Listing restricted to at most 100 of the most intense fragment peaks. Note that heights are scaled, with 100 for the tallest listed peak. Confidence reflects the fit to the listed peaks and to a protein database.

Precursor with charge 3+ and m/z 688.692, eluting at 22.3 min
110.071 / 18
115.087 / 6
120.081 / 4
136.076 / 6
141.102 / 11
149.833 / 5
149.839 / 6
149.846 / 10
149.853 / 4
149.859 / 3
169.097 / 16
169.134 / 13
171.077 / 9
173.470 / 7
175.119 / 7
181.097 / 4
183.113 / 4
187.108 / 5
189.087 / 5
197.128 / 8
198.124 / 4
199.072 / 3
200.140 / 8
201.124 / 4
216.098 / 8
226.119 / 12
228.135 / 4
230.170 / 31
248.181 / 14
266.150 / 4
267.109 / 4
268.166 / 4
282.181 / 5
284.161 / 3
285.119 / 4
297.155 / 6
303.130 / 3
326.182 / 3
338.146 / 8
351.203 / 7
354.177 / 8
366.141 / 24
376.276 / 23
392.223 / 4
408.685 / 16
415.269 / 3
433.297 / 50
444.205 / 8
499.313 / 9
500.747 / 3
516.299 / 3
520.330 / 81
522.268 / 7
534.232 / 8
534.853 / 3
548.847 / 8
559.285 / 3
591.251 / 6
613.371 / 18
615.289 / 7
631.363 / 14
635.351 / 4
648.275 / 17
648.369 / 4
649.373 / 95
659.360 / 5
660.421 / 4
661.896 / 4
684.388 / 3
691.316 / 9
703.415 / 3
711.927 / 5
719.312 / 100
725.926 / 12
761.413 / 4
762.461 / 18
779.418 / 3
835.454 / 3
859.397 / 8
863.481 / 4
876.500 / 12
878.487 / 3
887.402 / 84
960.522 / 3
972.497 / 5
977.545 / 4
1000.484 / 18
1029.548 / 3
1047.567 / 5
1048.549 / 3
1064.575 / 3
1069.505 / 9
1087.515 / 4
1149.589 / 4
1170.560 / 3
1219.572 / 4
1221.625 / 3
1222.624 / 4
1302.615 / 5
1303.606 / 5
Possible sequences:
  [+42.0106]-ADHPAGGAPALSTNIESGK[+229.1629], firm
Share of listed intensity explained: 73%
Bond coverage: 15 of 18
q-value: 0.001
Taxon: Chaetomium thermophilum
Neutral mass: 2063.054 Da
Stretches of unproven order: A1-H3, P4-A5
Annotation: y1 at 376.276, y2 at 433.297, y3 at 520.330, y4 at 649.373, y5 at 762.461, y6 at 876.500, y7 at 977.545, y8 at 1064.575, b3 at 366.141, b5 at 534.232, b6 at 591.251, b7 at 648.275, b8 at 719.312, b9^2+ at 408.685, b10 at 887.402, b10^2+ at 444.205, b11 at 1000.484, b11^2+ at 500.747, b12 at 1087.515, b14 at 1302.615, y4-H2O at 631.363, y7-NH3 at 960.522, b12-H2O at 1069.505, b13-H2O at 1170.560, a3 at 338.146, a8 at 691.316, a11 at 972.497, int. PA-CO at 141.102, int. PA at 169.097, int. ST-H2O at 171.077, int. LS-H2O at 183.113, int. ST at 189.087, int. NI-CO at 200.140, int. LS at 201.124, int. TN at 216.098, int. PAG at 226.119, int. NI at 228.135, int. PAL at 282.181, int. STN-H2O at 285.119, int. GAPA at 297.155, int. STN at 303.130, int. PAGGA at 354.177, H immonium at 110.071, intact tag at 230.170

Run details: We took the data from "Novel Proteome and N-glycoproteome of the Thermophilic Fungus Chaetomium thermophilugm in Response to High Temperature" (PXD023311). Species: Thermochaetoides thermophila. The protein sample was treated with trypsin for digestion. Mass spectrometer: Q Exactive Plus. Fragmentation method: HCD.